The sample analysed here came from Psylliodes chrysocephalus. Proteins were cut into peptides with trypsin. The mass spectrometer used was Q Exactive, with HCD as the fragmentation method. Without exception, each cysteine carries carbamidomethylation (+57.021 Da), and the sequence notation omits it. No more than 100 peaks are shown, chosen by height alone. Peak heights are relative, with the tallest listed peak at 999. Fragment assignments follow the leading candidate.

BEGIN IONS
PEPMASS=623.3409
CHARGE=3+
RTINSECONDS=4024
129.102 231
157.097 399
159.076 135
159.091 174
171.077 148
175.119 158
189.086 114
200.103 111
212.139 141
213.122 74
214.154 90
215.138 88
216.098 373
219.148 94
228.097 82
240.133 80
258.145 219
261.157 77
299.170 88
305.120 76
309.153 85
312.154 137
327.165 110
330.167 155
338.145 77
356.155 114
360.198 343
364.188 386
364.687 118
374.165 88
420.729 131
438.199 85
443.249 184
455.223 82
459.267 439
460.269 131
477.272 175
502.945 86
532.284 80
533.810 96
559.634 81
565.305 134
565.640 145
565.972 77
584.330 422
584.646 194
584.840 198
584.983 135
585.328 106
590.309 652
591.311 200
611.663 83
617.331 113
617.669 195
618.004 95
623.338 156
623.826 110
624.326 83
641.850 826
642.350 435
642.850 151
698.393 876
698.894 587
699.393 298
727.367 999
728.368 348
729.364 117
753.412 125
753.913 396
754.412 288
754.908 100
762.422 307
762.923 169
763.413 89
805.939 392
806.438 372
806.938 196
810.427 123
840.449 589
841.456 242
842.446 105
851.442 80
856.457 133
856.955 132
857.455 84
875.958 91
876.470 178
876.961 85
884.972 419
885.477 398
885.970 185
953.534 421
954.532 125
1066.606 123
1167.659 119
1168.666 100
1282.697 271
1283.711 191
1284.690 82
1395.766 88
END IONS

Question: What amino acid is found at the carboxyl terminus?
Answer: Arginine [R].

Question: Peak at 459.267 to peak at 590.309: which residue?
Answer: gap=131.042; residue=methionine (M); residue mass=131.040

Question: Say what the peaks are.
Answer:
- 129.102: a2
- 157.097: b2
- 159.076: GT internal
- 171.077: TS-H2O internal
- 175.119: y1
- 189.086: TS internal
- 215.138: TL internal
- 216.098: SQ internal
- 240.133: b3-H2O
- 258.145: b3
- 312.154: IDT-H2O internal
- 327.165: b4-H2O
- 330.167: IDT internal
- 360.198: y3
- 364.188: y6 2+
- 364.687: y6 2+ 13C
- 374.165: GTSQ internal
- 420.729: y7 2+
- 443.249: IDTL internal
- 455.223: b5-H2O
- 459.267: y4
- 460.269: y4 13C
- 477.272: y8 2+
- 533.810: y9 2+
- 584.330: y10 2+
- 590.309: y5
- 591.311: y5 13C
- 617.331: parent-H2O 3+
- 617.669: parent-NH3 3+
- 618.004: parent-NH3 3+ 13C
- 623.338: parent 3+
- 641.850: y11 2+
- 642.350: y11 2+ 13C
- 642.850: y11 2+ 13C2
- 698.393: y12 2+
- 698.894: y12 2+ 13C
- 699.393: y12 2+ 13C2
- 727.367: y6
- 728.368: y6 13C
- 753.412: y13-H2O 2+
- 753.913: y13-NH3 2+
- 754.412: y13-NH3 2+ 13C
- 754.908: y13-NH3 2+ 13C2
- 762.422: y13 2+
- 762.923: y13 2+ 13C
- 805.939: y14 2+
- 806.438: y14 2+ 13C
- 806.938: y14 2+ 13C2
- 840.449: y7
- 841.456: y7 13C
- 856.457: y15 2+
- 856.955: y15 2+ 13C
- 857.455: y15 2+ 13C2
- 875.958: y16-H2O 2+
- 884.972: y16 2+
- 885.477: y16 2+ 13C
- 953.534: y8
- 954.532: y8 13C
- 1167.659: y10
- 1168.666: y10 13C
- 1282.697: y11
- 1283.711: y11 13C
- 1395.766: y12

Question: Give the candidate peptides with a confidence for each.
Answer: VGTSQIDTLLLHMVGQR, confident, 99%

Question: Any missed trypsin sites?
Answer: No site was missed.